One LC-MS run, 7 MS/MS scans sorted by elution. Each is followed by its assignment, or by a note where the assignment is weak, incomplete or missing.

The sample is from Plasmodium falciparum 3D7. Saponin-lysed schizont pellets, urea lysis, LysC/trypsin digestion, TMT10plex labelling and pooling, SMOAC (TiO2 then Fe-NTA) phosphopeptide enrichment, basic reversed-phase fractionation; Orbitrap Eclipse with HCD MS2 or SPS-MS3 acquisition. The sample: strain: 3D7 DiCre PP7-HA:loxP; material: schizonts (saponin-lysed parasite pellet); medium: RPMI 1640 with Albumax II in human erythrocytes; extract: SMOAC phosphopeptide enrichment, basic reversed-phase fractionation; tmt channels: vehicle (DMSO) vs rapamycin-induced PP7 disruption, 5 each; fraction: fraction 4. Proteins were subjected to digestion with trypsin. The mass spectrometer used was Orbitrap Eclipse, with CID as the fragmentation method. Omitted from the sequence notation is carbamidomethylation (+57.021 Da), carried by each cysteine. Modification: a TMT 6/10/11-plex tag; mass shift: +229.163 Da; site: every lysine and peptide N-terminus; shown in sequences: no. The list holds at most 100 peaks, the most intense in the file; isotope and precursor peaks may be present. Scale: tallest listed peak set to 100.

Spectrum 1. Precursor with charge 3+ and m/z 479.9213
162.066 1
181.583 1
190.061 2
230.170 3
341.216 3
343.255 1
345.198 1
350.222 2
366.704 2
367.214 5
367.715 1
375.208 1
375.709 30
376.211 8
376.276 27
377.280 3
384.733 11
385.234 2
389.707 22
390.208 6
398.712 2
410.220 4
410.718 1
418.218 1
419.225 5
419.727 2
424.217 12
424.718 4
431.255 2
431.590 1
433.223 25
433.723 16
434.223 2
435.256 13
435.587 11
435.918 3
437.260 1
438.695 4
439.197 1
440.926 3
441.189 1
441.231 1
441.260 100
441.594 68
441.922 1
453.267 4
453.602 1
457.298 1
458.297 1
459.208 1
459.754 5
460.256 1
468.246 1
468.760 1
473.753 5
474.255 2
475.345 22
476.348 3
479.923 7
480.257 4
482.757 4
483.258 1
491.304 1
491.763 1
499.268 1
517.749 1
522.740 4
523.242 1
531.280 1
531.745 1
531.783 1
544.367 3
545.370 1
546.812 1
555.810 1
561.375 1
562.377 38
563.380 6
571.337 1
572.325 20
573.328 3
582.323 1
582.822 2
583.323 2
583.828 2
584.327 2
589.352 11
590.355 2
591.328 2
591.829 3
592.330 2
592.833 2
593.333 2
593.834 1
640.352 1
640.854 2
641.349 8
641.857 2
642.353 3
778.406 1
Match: INDS[+79.9663]HSVK (99%)
Annotation:
- whole tag, 230.170
- y4-H2O++, 341.216
- b1+, 343.255
- y4++, 350.222
- y1+, 376.276
- y1+ iso1, 377.280
- y5-H3PO4++, 384.733
- y5-H3PO4++ iso1, 385.234
- b5-H3PO4++, 389.707
- b5-H3PO4++ iso1, 390.208
- b6-H3PO4++, 433.223
- b6-H3PO4++ iso1, 433.723
- b6-H3PO4++ iso2, 434.223
- b5++, 438.695
- b5++ iso1, 439.197
- b2+, 457.298
- b2+ iso1, 458.297
- y2+, 475.345
- y2+ iso1, 476.348
- prec+++, 479.923
- prec+++ iso1, 480.257
- b7-H3PO4++, 482.757
- b7-H3PO4++ iso1, 483.258
- y7-H3PO4++, 499.268
- b7-H2O++, 522.740
- b7-H2O++ iso1, 523.242
- b7++, 531.745
- y3-H2O+, 544.367
- y3-H2O+ iso1, 545.370
- y3+, 562.377
- y3+ iso1, 563.380
- b3+, 572.325
- b3+ iso1, 573.328
- b4-H3PO4+, 641.349
- b4-H3PO4+ iso1, 642.353
- b5-H3PO4+, 778.406

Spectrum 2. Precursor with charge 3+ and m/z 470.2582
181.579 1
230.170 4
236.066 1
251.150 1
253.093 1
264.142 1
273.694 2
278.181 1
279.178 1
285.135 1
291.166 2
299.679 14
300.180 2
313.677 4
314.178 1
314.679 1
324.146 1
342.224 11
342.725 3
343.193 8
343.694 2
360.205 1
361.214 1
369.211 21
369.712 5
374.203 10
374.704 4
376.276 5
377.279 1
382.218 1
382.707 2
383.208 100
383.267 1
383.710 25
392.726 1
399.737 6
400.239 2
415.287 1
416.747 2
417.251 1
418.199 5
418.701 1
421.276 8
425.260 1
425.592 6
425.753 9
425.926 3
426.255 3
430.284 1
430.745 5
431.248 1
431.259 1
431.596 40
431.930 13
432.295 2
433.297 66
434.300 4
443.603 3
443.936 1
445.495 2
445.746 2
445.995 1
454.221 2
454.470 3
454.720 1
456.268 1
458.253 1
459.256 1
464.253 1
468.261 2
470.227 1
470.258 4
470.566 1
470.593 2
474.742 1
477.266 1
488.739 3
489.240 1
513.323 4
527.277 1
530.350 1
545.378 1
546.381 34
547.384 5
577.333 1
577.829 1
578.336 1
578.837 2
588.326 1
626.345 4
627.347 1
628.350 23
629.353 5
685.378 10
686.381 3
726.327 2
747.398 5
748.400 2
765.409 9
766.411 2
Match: T[+79.9663]VTDHLGK (65%); or TVT[+79.9663]DHLGK (30%)
Annotation (first sequence):
- whole tag, 230.170
- internal HL, 251.150
- internal DH, 253.093
- y3++, 273.694
- y4++, 342.224
- y4++ iso1, 342.725
- y1+, 376.276
- y1+ iso1, 377.279
- b5-H3PO4++, 383.208
- b5-H3PO4++ iso1, 383.710
- y5++, 399.737
- y5++ iso1, 400.239
- y2-H2O+, 415.287
- y2+, 433.297
- y2+ iso1, 434.300
- prec-H2O+++, 464.253
- b7-H3PO4++, 468.261
- prec+++, 470.258
- prec+++ iso1, 470.593
- b6++, 488.739
- b6++ iso1, 489.240
- b3-H3PO4+, 513.323
- y3+, 546.381
- y3+ iso1, 547.384
- b4-H3PO4+, 628.350
- b4-H3PO4+ iso1, 629.353
- b4+, 726.327
- b5-H3PO4+, 765.409
- b5-H3PO4+ iso1, 766.411

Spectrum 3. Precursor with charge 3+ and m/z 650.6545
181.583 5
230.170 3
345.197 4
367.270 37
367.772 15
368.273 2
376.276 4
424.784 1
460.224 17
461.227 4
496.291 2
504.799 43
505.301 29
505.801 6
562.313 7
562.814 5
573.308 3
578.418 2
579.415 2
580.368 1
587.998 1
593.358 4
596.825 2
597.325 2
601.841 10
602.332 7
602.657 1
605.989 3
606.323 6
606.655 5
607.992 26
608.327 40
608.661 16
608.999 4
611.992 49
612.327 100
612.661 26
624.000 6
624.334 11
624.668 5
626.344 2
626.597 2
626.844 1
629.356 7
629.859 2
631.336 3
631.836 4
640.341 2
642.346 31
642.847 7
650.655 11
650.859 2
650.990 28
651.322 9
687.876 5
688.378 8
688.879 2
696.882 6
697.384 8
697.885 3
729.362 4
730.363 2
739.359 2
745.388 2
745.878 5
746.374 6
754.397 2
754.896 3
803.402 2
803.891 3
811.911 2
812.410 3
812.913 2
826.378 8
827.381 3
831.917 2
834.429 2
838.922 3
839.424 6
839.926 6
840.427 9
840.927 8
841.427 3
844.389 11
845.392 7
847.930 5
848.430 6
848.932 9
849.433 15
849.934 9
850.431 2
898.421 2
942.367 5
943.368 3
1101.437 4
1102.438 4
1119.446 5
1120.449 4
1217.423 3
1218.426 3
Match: DDLSS[+79.9663]DCDKK (98%)
Annotation:
- whole tag, 230.170
- b1+, 345.197
- y2++, 367.270
- y2++ iso1, 367.772
- y2++ iso2, 368.273
- y1+, 376.276
- y3++, 424.784
- b2+, 460.224
- b2+ iso1, 461.227
- y4-NH3++, 496.291
- y4++, 504.799
- y4++ iso1, 505.301
- y4++ iso2, 505.801
- y5++, 562.313
- y5++ iso1, 562.814
- b3+, 573.308
- y6-H3PO4++, 596.825
- y6-H3PO4++ iso1, 597.325
- y7-H3PO4++, 640.341
- prec+++, 650.655
- y8-H3PO4++, 696.882
- y8-H3PO4++ iso1, 697.384
- y8-H3PO4++ iso2, 697.885
- b5-H3PO4+, 729.362
- b5-H3PO4+ iso1, 730.363
- y9-H3PO4++, 754.397
- y9-H3PO4++ iso1, 754.896
- b6-H3PO4+, 844.389
- b6-H3PO4+ iso1, 845.392
- b6+, 942.367
- b6+ iso1, 943.368
- b8-H3PO4+, 1119.446
- b8-H3PO4+ iso1, 1120.449
- b8+, 1217.423
- b8+ iso1, 1218.426

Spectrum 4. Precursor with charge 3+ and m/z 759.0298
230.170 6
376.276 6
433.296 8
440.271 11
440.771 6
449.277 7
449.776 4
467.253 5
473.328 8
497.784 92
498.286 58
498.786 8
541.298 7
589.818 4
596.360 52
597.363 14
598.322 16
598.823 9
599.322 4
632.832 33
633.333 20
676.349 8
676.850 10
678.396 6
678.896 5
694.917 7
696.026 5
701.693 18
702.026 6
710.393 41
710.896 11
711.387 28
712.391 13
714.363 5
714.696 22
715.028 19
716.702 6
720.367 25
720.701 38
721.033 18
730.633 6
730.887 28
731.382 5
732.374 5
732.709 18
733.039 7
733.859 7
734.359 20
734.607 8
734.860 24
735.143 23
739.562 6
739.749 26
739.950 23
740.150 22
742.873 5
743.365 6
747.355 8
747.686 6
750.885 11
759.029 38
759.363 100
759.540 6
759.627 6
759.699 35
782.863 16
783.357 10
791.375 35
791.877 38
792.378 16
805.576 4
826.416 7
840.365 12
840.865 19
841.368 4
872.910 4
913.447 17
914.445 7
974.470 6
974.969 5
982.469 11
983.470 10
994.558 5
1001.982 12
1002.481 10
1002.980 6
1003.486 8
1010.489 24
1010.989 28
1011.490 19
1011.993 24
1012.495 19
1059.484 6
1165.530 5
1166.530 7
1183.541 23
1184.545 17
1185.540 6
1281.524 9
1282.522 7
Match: KYEDSNS[+79.9663]SDDYKG (99%)
Annotation:
- whole tag, 230.170
- y2+, 433.296
- b3++, 440.271
- b3++ iso1, 440.771
- b4++, 497.784
- b4++ iso1, 498.286
- b4++ iso2, 498.786
- b5++, 541.298
- y3+, 596.360
- y3+ iso1, 597.363
- b6++, 598.322
- b6++ iso1, 598.823
- b6++ iso2, 599.322
- b7-H3PO4++, 632.832
- b7-H3PO4++ iso1, 633.333
- b8-H3PO4++, 676.349
- b8-H3PO4++ iso1, 676.850
- y4+, 711.387
- y4+ iso1, 712.391
- b9-H3PO4++, 733.859
- prec+++, 759.029
- prec+++ iso1, 759.363
- prec+++ iso2, 759.699
- b10-H3PO4++, 791.375
- b10-H3PO4++ iso1, 791.877
- b10-H3PO4++ iso2, 792.378
- y5+, 826.416
- b10++, 840.365
- b10++ iso1, 840.865
- b10++ iso2, 841.368
- b11-H3PO4++, 872.910
- y6+, 913.447
- y6+ iso1, 914.445
- y7-H3PO4+, 982.469
- y7-H3PO4+ iso1, 983.470
- b4+, 994.558
- y9-H3PO4+, 1183.541
- y9-H3PO4+ iso1, 1184.545
- y9-H3PO4+ iso2, 1185.540
- y9+, 1281.524
- y9+ iso1, 1282.522

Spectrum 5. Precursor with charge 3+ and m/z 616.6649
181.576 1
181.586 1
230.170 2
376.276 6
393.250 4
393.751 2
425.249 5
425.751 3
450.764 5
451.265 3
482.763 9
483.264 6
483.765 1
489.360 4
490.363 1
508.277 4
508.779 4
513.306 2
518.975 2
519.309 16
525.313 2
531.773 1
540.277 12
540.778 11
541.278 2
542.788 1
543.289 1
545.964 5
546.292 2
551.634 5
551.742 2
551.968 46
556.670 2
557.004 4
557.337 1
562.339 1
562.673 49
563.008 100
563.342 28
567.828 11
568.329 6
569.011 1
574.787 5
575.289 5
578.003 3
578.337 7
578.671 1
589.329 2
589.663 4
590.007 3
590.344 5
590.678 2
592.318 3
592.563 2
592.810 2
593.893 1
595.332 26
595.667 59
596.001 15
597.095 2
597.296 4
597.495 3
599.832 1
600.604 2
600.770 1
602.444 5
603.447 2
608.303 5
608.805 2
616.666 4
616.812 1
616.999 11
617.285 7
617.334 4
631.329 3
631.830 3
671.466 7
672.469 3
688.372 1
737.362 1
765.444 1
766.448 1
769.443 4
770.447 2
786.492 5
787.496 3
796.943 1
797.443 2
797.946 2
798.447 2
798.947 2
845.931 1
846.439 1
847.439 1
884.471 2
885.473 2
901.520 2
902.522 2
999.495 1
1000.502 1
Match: M[+15.9949]KDDDS[+79.9663]ILK (90%)
Annotation:
- whole tag, 230.170
- y1+, 376.276
- b3++, 425.249
- b3++ iso1, 425.751
- b4++, 482.763
- b4++ iso1, 483.264
- b4++ iso2, 483.765
- y2+, 489.360
- y2+ iso1, 490.363
- b5++, 540.277
- b5++ iso1, 540.778
- b5++ iso2, 541.278
- b6-H3PO4++, 574.787
- b6-H3PO4++ iso1, 575.289
- prec-CH4SO+++, 595.332
- y3+, 602.444
- y3+ iso1, 603.447
- prec+++, 616.666
- b7-H3PO4++, 631.329
- b7-H3PO4++ iso1, 631.830
- y4-H3PO4+, 671.466
- y4-H3PO4+ iso1, 672.469
- y4+, 769.443
- y4+ iso1, 770.447
- y5-H3PO4+, 786.492
- y5-H3PO4+ iso1, 787.496
- y5+, 884.471
- y5+ iso1, 885.473
- y6-H3PO4+, 901.520
- y6-H3PO4+ iso1, 902.522
- y6+, 999.495
- y6+ iso1, 1000.502

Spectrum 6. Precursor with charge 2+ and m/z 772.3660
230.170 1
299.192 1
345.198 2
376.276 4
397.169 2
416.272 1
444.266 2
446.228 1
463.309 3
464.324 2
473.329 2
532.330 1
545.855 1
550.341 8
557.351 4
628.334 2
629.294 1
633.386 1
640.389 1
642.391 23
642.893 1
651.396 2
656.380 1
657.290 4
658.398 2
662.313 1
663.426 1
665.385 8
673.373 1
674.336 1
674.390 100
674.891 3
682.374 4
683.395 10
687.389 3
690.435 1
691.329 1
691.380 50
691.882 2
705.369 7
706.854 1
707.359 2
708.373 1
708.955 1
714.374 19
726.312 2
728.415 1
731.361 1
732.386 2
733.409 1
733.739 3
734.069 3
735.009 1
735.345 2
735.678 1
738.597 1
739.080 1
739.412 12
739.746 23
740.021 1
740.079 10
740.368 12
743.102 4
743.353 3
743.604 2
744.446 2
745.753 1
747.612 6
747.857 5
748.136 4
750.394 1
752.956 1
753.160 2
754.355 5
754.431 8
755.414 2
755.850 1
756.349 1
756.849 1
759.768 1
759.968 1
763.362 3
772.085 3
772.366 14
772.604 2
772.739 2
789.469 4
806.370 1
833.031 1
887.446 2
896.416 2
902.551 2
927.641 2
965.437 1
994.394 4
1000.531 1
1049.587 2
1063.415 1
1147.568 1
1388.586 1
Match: S[+79.9663]M[+15.9949]IS[+79.9663]GISSK (90%)
Annotation:
- whole tag, 230.170
- y1+, 376.276
- b1+, 397.169
- b2-H3PO4+, 446.228
- y2+, 463.309
- y3-H2O+, 532.330
- y3+, 550.341
- a3+, 629.294
- b3+, 657.290
- y4+, 663.426
- b4-H3PO4+, 726.312
- prec-CH4SO++, 740.368
- prec-H2O++, 763.362
- prec++, 772.366
- y6-H3PO4+, 789.469
- y6+, 887.446
- b6-H3PO4+, 896.416
- y7-H3PO4+, 902.551
- b6+, 994.394
- y7+, 1000.531
- y8-H3PO4+, 1049.587
- b7-H2O+, 1063.415
- y8+, 1147.568

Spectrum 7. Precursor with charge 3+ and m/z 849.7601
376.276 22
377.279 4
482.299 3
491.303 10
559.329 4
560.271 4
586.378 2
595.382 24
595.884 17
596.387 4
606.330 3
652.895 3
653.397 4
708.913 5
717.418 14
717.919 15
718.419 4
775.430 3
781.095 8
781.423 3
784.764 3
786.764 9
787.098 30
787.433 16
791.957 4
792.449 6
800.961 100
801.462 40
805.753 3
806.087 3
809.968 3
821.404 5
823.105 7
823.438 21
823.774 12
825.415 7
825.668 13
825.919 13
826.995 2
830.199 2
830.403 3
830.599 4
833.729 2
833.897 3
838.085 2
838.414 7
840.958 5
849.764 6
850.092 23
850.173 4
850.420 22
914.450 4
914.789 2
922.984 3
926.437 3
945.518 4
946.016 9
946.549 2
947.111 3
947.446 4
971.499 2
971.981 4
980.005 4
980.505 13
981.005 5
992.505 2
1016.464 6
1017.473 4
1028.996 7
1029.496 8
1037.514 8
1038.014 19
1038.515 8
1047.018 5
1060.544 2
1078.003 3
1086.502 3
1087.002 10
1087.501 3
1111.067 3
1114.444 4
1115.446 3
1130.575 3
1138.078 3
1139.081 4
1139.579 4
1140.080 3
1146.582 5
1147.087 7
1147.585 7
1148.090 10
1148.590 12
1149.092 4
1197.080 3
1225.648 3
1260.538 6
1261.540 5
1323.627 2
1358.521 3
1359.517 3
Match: TCS[+79.9663]NNIDEDILKDDK (95%)
Annotation:
- y1+, 376.276
- y1+ iso1, 377.279
- y4++, 482.299
- y2+, 491.303
- b3-H3PO4+, 560.271
- y6-H2O++, 586.378
- y6++, 595.382
- y6++ iso1, 595.884
- y6++ iso2, 596.387
- y3+, 606.330
- y7++, 652.895
- y7++ iso1, 653.397
- y8++, 717.418
- y8++ iso1, 717.919
- y8++ iso2, 718.419
- prec+++, 849.764
- y12++, 945.518
- b13-H3PO4++, 980.005
- b7-H3PO4+, 1016.464
- b7-H3PO4+ iso1, 1017.473
- b13++, 1028.996
- b13++ iso1, 1029.496
- b14-H3PO4++, 1037.514
- b14++, 1086.502
- b7+, 1114.444
- b7+ iso1, 1115.446
- b9-H3PO4+, 1260.538
- b9-H3PO4+ iso1, 1261.540
- b9+, 1358.521
- b9+ iso1, 1359.517